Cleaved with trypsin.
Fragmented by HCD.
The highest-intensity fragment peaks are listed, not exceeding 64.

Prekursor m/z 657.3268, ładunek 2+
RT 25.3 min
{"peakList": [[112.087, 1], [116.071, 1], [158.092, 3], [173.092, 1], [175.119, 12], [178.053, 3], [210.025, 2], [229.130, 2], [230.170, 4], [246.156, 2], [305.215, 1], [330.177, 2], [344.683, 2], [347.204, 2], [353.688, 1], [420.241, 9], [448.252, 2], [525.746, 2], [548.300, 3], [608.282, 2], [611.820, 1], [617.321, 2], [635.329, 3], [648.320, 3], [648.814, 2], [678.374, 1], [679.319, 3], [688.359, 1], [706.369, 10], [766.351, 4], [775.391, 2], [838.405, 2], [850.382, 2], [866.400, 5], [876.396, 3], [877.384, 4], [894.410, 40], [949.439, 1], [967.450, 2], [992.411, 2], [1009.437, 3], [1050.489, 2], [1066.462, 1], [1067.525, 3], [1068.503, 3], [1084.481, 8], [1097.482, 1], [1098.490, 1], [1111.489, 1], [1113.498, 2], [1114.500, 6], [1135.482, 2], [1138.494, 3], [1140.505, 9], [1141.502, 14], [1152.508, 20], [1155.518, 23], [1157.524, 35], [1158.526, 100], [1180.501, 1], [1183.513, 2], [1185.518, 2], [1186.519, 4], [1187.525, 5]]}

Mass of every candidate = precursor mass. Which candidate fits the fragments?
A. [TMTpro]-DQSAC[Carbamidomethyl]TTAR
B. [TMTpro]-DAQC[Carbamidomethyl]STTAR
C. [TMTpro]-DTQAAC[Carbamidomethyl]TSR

Option A. b and y ions that find a matching peak: 15 for A, 9 for B and 3 for C.

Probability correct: 0.99
Fragment annotation:
* 112.087 = immonium R-NH3
* 158.092 = y1-NH3
* 175.119 = y1
* 229.130 = y2-NH3
* 246.156 = y2
* 305.215 = intact tag
* 330.177 = y3-NH3
* 347.204 = y3
* 420.241 = b1
* 448.252 = y4
* 548.300 = b2
* 608.282 = y5
* 617.321 = b3-H2O
* 635.329 = b3
* 648.320 = prec-H2O++
* 648.814 = prec-NH3++
* 678.374 = a4
* 679.319 = y6
* 688.359 = b4-H2O
* 706.369 = b4
* 766.351 = y7
* 838.405 = a5
* 866.400 = b5
* 876.396 = y8-H2O
* 877.384 = y8-NH3
* 894.410 = y8
* 949.439 = b6-H2O
* 967.450 = b6
* 1050.489 = b7-H2O
* 1068.503 = b7